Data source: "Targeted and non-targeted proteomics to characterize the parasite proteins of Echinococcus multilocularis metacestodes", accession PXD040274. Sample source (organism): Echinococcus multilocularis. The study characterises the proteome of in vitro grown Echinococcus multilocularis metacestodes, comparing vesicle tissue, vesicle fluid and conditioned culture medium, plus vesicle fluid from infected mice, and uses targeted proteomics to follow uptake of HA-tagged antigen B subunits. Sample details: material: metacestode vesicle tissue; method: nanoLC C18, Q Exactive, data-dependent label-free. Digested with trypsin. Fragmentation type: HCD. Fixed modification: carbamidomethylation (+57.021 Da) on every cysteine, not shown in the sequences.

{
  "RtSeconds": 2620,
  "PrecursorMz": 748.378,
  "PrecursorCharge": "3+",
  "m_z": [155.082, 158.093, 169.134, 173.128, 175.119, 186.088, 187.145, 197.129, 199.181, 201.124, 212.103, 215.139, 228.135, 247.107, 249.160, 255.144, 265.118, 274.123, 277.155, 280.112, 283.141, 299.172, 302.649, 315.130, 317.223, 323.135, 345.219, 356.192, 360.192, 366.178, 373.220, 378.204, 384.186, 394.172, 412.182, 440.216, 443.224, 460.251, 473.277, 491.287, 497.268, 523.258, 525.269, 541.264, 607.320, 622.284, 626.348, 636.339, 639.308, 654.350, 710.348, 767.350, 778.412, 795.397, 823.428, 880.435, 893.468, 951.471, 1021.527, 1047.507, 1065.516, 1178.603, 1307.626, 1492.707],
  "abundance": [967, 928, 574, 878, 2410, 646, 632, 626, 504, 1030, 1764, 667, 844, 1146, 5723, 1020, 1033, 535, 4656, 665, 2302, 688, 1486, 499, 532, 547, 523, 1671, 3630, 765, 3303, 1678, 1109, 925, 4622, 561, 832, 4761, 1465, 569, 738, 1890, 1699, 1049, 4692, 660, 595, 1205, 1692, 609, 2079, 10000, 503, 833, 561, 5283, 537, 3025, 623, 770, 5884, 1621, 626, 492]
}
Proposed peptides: {"YLYTLPGGAEINALCFSPTR": "99%"}
Elemental formula: C102H155N25O30S
Matched intensity: 81%
Protein's organism: Echinococcus multilocularis
Matched peaks: y1 at 175.119, y3 at 373.220, y4 at 460.251, y5 at 607.320, y6 at 767.350, y7 at 880.435, y8 at 951.471, y11 at 1307.626, y14 at 1492.707, y15(2+) at 795.397, b2 at 277.155, b3 at 440.216, b4 at 541.264, b5 at 654.350, b10 at 1065.516, b11 at 1178.603, y1-NH3 at 158.093, y3-NH3 at 356.192, y4-NH3 at 443.224, b4-H2O at 523.258, b5-H2O at 636.339, b10-H2O at 1047.507, a2 at 249.160, internal PG at 155.082, internal NA at 186.088, internal TL-CO at 187.145, internal TL-H2O at 197.129, internal PGG at 212.103, internal TL at 215.139, internal IN at 228.135, internal YT-H2O at 247.107, internal YT at 265.118, internal LC at 274.123, internal PGGA at 283.141, internal INA at 299.172, internal GGAE at 315.130, internal LYT-H2O at 360.192, internal LYT at 378.204, internal PGGAE at 412.182, internal LYTL at 491.287, internal PGGAEI at 525.269